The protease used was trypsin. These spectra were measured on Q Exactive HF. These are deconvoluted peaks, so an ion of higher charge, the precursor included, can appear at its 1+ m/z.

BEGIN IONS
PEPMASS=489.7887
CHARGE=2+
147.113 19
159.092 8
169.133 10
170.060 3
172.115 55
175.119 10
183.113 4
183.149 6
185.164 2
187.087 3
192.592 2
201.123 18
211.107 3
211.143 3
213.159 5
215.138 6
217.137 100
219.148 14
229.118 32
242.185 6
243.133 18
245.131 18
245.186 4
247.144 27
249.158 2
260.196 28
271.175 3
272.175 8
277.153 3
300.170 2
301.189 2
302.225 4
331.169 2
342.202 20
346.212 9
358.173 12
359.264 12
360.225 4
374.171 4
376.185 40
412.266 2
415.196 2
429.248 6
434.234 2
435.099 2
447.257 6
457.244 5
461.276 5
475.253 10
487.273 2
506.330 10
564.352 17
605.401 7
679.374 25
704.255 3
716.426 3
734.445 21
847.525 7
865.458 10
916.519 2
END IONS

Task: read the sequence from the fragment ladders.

The precursor's neutral mass is 977.563 Da, given m/z 489.7887 and charge 2+.

Start at 19.018 (water plus a proton) and follow the y series from the C-terminus:
y1 147.113: +128.095 = K
y2 260.196: +113.083 = L/I
y3 359.264: +99.068 = V
y4 506.330: +147.066 = F
y5 605.401: +99.071 = V
y6 734.445: +129.044 = E
y7 847.525: +113.080 = L/I
From the final y ion to the full peptide (MH+): 131.05 = M

b ladder (N-terminus first), start = proton (1.007):
b2 245.131: +244.124 = maybe F + P, or L/I + M; order not shown
b3 374.171: +129.040 = E

The peptide comes out as MLEVFVLK, calculated mass 977.562 Da. Note that the steps do not separate L from I.

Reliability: confident
Identified fragments: y1+ 147.113 | a2+ 217.137 | y2-H2O+ 242.185 | b2+ 245.131 | y2+ 260.196 | int LEV 342.202 | int VFV 346.212 | int EVF-H2O 358.173 | y3+ 359.264 | int FVL 360.225 | b3+ 374.171 | int EVF 376.185 | int EVFV 475.253 | y4+ 506.330 | y5+ 605.401 | y6-H2O+ 716.426 | y6+ 734.445 | y7+ 847.525